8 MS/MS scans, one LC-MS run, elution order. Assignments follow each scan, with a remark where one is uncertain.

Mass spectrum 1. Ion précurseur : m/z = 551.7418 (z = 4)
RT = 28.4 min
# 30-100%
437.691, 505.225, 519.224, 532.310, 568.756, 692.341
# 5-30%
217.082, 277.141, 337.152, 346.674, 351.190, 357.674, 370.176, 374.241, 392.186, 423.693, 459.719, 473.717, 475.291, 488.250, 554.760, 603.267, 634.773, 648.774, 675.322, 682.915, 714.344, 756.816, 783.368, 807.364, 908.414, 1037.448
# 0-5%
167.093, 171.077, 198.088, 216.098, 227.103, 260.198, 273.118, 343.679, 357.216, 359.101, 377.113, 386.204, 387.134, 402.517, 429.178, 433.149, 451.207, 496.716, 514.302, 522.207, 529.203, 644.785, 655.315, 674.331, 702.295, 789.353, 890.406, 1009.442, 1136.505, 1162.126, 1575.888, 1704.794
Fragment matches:
260.20: y2
374.24: y3
475.29: y4
532.31: y5
692.34: y6
346.67: y6++
807.36: y7
908.41: y8
351.19: b2
488.25: b3
714.34: b5
357.67: b5++
437.69: b6++
1037.45: b7
519.22: b7++
1136.51: b8
568.76: b8++
648.77: b9++
756.82: b11++
357.22: y3-NH3
514.30: y5-H2O
674.33: y6-H2O
675.32: y6-NH3
789.35: y7-H2O
890.41: y8-H2O
429.18: b6-NH3++
167.09: a1
1009.44: a7
198.09: internal TN-H2O
216.10: internal TN
217.08: internal TD
227.10: internal PE
273.12: internal GTN
359.10: internal C[Carbamidomethyl]TD-H2O
377.11: internal C[Carbamidomethyl]TD
386.20: internal GTNL
387.13: internal PEC[Carbamidomethyl]
433.15: internal C[Carbamidomethyl]GTN
Candidates:
1. [Carbamidomethyl]-HRHPEC[Carbamidomethyl]YVC[Carbamidomethyl]TDC[Carbamidomethyl]GTNLK: 0.40
2. H[Carbamidomethyl]RHPEC[Carbamidomethyl]YVC[Carbamidomethyl]TDC[Carbamidomethyl]GTNLK: 0.25
3. HRH[Carbamidomethyl]PEC[Carbamidomethyl]YVC[Carbamidomethyl]TDC[Carbamidomethyl]GTNLK: 0.05
Too few site-determining ions to place the modification firmly.

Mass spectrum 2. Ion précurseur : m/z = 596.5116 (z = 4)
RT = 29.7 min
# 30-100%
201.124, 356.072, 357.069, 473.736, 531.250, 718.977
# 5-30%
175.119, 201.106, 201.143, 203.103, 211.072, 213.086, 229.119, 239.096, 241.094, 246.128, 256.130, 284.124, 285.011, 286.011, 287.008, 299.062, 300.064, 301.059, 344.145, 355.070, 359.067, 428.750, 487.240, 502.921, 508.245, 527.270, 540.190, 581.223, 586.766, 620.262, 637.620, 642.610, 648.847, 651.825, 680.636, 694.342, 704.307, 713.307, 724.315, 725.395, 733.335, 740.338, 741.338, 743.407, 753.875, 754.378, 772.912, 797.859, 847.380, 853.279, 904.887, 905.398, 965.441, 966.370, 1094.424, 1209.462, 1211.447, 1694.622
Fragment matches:
175.12: y1
741.34: y6
740.34: y11++
797.86: y12++
847.38: y13++
904.89: y14++
724.32: y6-NH3
284.12: b3-H2O
Candidates:
1. ATEC[Carbamidomethyl]LDVDEC[Carbamidomethyl]H[Carbamidomethyl]RVPPPC[Carbamidomethyl]DR: 0.35

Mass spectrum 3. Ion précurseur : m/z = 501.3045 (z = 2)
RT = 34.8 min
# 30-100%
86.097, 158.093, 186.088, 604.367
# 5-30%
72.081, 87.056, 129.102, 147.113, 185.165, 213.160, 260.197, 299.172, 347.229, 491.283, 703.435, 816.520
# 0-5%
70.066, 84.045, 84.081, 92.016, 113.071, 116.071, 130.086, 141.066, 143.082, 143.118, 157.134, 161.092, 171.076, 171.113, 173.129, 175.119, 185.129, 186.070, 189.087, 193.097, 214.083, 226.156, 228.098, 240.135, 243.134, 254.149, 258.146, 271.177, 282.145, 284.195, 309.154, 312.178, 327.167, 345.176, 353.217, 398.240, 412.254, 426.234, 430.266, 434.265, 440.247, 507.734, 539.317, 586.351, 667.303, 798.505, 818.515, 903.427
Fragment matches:
147.11: y1
260.20: y2
347.23: y3
434.27: y4
491.28: y5
604.37: y6
703.44: y7
816.52: y8
186.09: b2
299.17: b3
398.24: b4
129.10: y1-H2O
130.09: y1-NH3
586.35: y6-H2O
798.51: y8-H2O
87.06: a1
158.09: a2
271.18: a3
143.12: internal LG-CO
157.13: internal AL-CO
171.11: internal LG
185.13: internal AL
185.17: internal LV-CO
213.16: internal LV
240.14: internal LGS-H2O
258.15: internal LGS
284.20: internal ALV
345.18: internal LGSS
72.08: immonium V
84.08: immonium K-NH3
86.10: immonium L/I
Candidates:
1. [Carbamidomethyl]-GALVLGSSLK: 0.70

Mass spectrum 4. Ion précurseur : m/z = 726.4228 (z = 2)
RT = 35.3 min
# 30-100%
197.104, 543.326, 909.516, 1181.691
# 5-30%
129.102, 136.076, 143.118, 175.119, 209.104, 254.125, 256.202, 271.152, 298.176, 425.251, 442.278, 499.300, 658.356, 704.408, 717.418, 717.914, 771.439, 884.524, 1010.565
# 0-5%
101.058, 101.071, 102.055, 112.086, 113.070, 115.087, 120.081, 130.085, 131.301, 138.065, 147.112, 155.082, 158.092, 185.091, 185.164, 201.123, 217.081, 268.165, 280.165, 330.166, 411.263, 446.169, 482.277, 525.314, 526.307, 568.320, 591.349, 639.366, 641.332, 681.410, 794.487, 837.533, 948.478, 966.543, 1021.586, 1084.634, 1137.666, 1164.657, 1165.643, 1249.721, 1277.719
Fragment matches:
175.12: y1
442.28: y4
543.33: y5
658.36: y6
771.44: y7
884.52: y8
499.30: y9++
1084.63: y10
1181.69: y11
591.35: y11++
271.15: b2
568.32: b5
681.41: b6
794.49: b7
909.52: b8
1010.57: b9
1277.72: b12
639.37: b12++
158.09: y1-NH3
425.25: y4-NH3
525.31: y5-H2O
526.31: y5-NH3
641.33: y6-NH3
254.13: b2-NH3
1249.72: a12
717.42: p-H2O++
717.91: p-NH3++
155.08: internal PG
185.09: internal PS
201.12: internal SL
217.08: internal DT
268.17: internal PGL
280.17: internal PSL-H2O
298.18: internal PSL
330.17: internal LDT
411.26: internal PSLI
112.09: immonium R-NH3
Candidates:
1. [Carbamidomethyl]-GRPSLILDTPGLR: 0.60

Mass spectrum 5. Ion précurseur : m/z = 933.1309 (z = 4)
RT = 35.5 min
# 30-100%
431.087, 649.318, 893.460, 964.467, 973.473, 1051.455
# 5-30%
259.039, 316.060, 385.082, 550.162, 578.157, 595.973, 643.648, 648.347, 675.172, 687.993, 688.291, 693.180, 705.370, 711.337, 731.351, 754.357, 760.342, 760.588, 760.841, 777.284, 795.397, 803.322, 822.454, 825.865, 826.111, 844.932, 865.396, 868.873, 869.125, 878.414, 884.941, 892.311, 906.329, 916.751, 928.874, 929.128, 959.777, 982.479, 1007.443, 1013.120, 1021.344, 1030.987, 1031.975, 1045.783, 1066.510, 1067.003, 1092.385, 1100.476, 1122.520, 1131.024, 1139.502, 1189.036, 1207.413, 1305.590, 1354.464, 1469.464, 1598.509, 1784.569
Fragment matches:
648.35: y5
705.37: y6
865.40: y7
964.47: y8
1305.59: y11
731.35: y12++
795.40: y13++
844.93: y14++
893.46: y15++
595.97: y15+++
973.47: y16++
649.32: y16+++
1030.99: y17++
1066.51: y18++
711.34: y18+++
1131.02: y19++
754.36: y19+++
878.41: y22+++
916.75: y23+++
959.78: y24+++
1013.12: y25+++
1051.46: y26+++
1100.48: y27+++
259.04: b2
316.06: b3
431.09: b4
578.16: b5
693.18: b6
1469.46: b12
1598.51: b13
1784.57: b15
884.94: y15-NH3++
1122.52: y19-NH3++
675.17: b6-H2O
550.16: a5
928.87: p-NH3++++
929.13: p-NH3++++ isotope
1067.00: y18++ isotope
Candidates:
1. C[Pyro-carbamidomethyl]DGDFDC[Carbamidomethyl]EDRTDEADC[Carbamidomethyl]PVKRPEDVC[Carbamidomethyl]GPTQFR: 0.75

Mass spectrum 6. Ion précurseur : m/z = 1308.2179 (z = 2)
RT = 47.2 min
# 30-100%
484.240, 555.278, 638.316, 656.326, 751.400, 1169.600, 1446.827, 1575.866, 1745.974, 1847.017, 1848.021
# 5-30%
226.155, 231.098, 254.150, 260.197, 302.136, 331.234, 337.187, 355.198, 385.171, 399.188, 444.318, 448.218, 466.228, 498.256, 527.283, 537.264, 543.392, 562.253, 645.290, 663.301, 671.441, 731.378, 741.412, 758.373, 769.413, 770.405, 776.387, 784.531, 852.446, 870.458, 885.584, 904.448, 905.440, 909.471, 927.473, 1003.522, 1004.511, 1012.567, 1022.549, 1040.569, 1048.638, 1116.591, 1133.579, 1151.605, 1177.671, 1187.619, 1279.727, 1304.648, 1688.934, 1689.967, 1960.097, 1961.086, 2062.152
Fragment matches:
260.20: y2
331.23: y3
444.32: y4
543.39: y5
671.44: y6
784.53: y7
885.58: y8
1048.64: y9
1177.67: y10
1446.83: y13
1575.87: y14
1688.93: y15
1745.97: y16
1847.02: y17
1960.10: y18
254.15: b3
355.20: b4
484.24: b5
555.28: b6
656.33: b7
769.41: b8
870.46: b9
927.47: b10
1040.57: b11
1169.60: b12
337.19: b4-H2O
466.23: b5-H2O
537.26: b6-H2O
638.32: b7-H2O
751.40: b8-H2O
852.45: b9-H2O
909.47: b10-H2O
1022.55: b11-H2O
1151.61: b12-H2O
226.16: a3
527.28: a6
741.41: a8
1012.57: a11
231.10: internal TE
302.14: internal TEA
399.19: internal EPAT
562.25: internal PATEY
663.30: internal PATEYT
1848.02: y17 isotope
1961.09: y18 isotope
Candidates:
1. PGVTEATITGLEPATEYTIQVIALK: 0.99

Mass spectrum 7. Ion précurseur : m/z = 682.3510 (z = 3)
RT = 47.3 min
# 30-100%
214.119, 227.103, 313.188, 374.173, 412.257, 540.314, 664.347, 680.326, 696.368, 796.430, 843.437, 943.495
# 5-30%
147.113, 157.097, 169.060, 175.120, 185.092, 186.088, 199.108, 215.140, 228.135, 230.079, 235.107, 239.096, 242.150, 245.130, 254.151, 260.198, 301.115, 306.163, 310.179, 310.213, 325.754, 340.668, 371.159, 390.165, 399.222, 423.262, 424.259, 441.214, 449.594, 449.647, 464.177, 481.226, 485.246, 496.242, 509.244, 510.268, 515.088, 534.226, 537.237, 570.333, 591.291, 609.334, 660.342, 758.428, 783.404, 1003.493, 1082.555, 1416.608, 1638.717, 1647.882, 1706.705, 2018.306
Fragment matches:
147.11: y1
260.20: y2
423.26: y3
570.33: y4
796.43: y6
943.50: y7
157.10: b1
214.12: b2
313.19: b3
412.26: b4
540.31: b5
1003.49: b9
374.17: internal FPE
464.18: internal FSND
537.24: internal PEFY
Candidates:
1. [Carbamidomethyl]-VGVVQFSNDVFPEFYLK: 0.90

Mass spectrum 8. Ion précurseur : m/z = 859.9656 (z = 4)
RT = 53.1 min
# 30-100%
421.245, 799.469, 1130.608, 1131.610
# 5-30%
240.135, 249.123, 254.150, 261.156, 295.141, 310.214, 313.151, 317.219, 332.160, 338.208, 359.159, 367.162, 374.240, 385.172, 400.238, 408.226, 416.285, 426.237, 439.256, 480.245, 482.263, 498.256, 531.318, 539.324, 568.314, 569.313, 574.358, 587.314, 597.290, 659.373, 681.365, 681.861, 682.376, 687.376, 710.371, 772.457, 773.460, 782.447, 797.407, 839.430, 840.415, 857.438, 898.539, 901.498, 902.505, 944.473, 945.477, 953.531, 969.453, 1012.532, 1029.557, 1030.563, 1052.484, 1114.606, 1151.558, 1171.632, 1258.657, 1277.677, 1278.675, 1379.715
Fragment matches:
261.16: y2
374.24: y3
574.36: y5
799.47: y7
400.24: y7++
898.54: y8
1114.61: y10
1171.63: y11
1258.66: y12
857.44: b9
782.45: y7-NH3
385.17: b4-H2O
498.26: b5-H2O
839.43: b9-H2O
840.42: b9-NH3
240.14: internal PAA
295.14: internal PQS-H2O
313.15: internal PQS
426.24: internal TVPQ
482.26: internal PAAIE
597.29: internal PAAIED
Candidates:
1. EATTLANGVLASLNLPAAIEDISGDTVPQSILNK selected as M+1: 0.90

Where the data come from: In terms of species, the sample is from Sus scrofa domesticus. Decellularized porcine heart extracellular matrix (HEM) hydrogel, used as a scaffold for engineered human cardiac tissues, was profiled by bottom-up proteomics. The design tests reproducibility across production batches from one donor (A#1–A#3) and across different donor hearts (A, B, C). For digestion, trypsin was used. The mass spectrometer used was Q Exactive HF, with HCD as the fragmentation method.